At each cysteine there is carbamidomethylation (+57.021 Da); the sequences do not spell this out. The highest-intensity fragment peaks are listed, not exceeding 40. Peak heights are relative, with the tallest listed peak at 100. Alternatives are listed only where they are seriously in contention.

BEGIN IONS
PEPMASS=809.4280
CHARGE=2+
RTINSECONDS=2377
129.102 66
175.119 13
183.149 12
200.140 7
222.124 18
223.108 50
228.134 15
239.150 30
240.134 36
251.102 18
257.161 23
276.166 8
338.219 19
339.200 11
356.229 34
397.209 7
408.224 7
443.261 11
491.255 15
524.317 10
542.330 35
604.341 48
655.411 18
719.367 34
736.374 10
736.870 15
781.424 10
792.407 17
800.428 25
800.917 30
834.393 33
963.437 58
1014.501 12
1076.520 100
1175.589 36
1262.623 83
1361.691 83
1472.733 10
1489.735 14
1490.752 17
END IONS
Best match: KQVSVLEDDLSQTR - 0.99
Molecular formula: C67H116N20O26; Mass error: +2.8 ppm; Protein match: Nuclear distribution protein nudE-like 1 (NDEL1, Q9GZM8); Position in protein: 92-105; Taxon: Homo sapiens; Precursor neutral mass: 1616.841 Da; Order taken from the database: S11-Q12
Peak annotations: 175.119: y1; 200.140: int QV-CO; 228.134: int QV; 239.150: b2-H2O; 240.134: b2-NH3; 257.161: b2; 276.166: y2; 338.219: b3-H2O; 339.200: b3-NH3; 356.229: b3; 443.261: b4; 491.255: y4; 524.317: b5-H2O; 542.330: b5; 604.341: y5; 655.411: b6; 719.367: y6; 736.374: y13-H2O²⁺; 736.870: y13-NH3²⁺; 800.917: prec-NH3²⁺; 834.393: y7; 963.437: y8; 1014.501: b9; 1076.520: y9; 1175.589: y10; 1262.623: y11; 1361.691: y12; 1472.733: y13-NH3; 1489.735: y13

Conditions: This sample is of Homo sapiens origin. The data were collected using HCD fragmentation.